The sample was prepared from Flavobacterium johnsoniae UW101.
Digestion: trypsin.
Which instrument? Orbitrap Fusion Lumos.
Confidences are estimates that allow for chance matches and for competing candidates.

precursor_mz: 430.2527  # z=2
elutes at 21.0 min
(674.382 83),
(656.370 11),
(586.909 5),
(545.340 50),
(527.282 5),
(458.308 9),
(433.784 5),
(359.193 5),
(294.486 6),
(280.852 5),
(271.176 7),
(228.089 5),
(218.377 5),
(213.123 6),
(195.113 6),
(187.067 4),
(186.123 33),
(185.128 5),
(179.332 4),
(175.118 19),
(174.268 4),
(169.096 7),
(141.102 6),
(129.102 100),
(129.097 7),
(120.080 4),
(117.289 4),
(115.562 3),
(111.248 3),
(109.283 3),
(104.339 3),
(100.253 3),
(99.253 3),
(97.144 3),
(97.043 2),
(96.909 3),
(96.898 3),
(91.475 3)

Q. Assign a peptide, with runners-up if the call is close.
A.
#1 GKESGLIR (99%)

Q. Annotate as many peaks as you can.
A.
  674.382 y6
  545.340 y5
  186.123 b2
  175.118 y1
  656.370 y6-H2O
  458.308 y4
  169.096 b2-NH3
  271.176 y2-NH3